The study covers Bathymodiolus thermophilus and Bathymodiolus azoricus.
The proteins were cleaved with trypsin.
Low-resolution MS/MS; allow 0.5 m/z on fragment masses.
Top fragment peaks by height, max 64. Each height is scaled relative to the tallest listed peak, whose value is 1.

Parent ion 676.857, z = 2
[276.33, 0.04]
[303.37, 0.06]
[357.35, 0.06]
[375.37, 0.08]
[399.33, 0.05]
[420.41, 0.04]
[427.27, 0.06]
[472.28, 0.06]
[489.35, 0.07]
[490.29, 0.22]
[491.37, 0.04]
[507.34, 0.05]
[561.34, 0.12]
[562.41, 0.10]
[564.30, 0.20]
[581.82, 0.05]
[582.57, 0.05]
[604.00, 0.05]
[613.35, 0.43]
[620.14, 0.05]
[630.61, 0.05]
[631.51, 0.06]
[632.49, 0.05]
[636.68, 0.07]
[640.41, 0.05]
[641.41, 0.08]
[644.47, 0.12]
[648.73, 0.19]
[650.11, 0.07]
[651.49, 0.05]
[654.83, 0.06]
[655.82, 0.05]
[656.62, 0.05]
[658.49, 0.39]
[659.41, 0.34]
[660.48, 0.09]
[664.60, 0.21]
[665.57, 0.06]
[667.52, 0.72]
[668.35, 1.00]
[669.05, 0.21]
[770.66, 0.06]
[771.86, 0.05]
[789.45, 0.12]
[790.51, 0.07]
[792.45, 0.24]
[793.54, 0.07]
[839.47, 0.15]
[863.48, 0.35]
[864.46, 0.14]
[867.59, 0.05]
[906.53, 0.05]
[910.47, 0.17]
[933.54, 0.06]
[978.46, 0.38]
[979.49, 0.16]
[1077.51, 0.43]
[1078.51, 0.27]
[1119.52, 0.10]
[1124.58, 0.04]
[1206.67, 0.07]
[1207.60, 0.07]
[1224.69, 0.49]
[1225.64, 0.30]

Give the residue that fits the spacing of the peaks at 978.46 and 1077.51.
The step is 99.05; valine (V) has residue mass 99.07 and matches it.

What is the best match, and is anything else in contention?
1. KFVDADIGSSVSK (99%)

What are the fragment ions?
276.33 → b2
357.35 → b3-H2O
375.37 → b3
420.41 → y4
472.28 → b4-H2O
489.35 → y5-H2O
490.29 → b4
491.37 → b4 13C
507.34 → y5
561.34 → b5
564.30 → y6
667.52 → precursor-H2O^2
789.45 → b7
790.51 → b7 13C
792.45 → y8
793.54 → y8 13C
863.48 → y9
864.46 → y9 13C
933.54 → b9
978.46 → y10
979.49 → y10 13C
1077.51 → y11
1078.51 → y11 13C
1119.52 → b11
1224.69 → y12
1225.64 → y12 13C

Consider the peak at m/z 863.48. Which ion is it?
m/z 863.48 = y9; the last 9 residues (ADIGSSVSK), charge 1+.